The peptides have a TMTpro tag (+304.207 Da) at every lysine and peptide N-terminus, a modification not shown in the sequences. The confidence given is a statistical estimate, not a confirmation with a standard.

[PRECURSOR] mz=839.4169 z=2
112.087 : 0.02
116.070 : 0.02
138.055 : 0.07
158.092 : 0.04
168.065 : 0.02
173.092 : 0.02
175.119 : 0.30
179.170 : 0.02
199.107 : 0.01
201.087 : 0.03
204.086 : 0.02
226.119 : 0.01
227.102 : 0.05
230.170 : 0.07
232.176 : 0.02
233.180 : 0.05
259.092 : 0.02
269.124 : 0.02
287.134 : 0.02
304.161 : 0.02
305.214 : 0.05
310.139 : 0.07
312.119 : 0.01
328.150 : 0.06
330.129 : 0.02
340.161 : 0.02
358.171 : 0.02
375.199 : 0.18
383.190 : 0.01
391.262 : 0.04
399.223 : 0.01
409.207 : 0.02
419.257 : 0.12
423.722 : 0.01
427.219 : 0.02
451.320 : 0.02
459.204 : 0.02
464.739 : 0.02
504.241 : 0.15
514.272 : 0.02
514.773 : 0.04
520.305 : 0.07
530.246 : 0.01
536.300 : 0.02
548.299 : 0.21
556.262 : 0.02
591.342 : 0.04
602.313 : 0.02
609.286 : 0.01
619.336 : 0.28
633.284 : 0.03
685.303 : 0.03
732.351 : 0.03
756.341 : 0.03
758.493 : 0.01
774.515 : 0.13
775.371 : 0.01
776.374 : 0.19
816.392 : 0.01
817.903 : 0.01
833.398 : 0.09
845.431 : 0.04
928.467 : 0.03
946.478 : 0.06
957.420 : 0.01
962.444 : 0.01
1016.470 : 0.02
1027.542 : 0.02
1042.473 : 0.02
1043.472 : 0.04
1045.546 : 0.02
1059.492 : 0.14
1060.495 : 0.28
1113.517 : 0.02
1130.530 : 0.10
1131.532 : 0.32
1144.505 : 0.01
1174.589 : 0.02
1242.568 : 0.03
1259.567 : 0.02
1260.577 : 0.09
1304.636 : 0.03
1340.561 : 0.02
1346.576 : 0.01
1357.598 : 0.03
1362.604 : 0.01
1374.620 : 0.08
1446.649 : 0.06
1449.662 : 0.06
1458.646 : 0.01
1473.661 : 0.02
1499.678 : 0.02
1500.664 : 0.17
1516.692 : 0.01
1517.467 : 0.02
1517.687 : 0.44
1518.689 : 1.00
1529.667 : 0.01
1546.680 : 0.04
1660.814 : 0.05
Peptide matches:
- NEAPETVEEAER	0.99
Elemental formula: C63[13C]7H113N17[15N]2O28; Monoisotopic mass: 1676.8178 Da; Intensity explained: 38%; Bond coverage: 11 of 11; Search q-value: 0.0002; Protein match: Interferon-induced very large GTPase 1 (Gvin1, Q80SU7); Taxon: Mus musculus; Precursor neutral mass: 1676.819 Da; Order not fixed by the main ion series: none
Peak assignments:
175.12: y(1)+
619.34: b(3)+
548.30: b(2)+
375.20: y(3)+
504.24: y(4)+
1059.49: y(9)+
419.26: b(1)+
1130.53: y(10)+
833.40: y(7)+
520.31: a(2)+
310.14: int(PET-H2O)
328.15: int(PET)
946.48: b(6)+
305.21: cleaved tag
391.26: a(1)+
591.34: a(3)+
845.43: b(5)+
158.09: y(1)-NH3+
928.47: b(6)-H2O+
633.28: y(5)+
685.30: int(PETVEE)
732.35: y(6)+
556.26: int(PETVE)
1045.55: b(7)+
1259.57: y(11)+
287.13: y(2)-NH3+
112.09: Imm-R-NH3
459.20: int(ETVE)
304.16: y(2)+
427.22: int(PETV)
1174.59: b(8)+
330.13: int(EEA)
1042.47: y(9)-NH3+
1027.54: b(7)-H2O+
358.17: y(3)-NH3+
602.31: b(3)-NH3+
962.44: y(8)+
312.12: int(EEA-H2O)
530.25: y(9)++

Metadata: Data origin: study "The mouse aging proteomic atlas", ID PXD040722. Material from Mus musculus was analysed. Conditions of this sample: strain: C57BL/6J; genotype: wild type; mixed in run: ages 6, 15, 24 and 30 months. Digestion protease: trypsin. Acquisition was done on Orbitrap Fusion Lumos.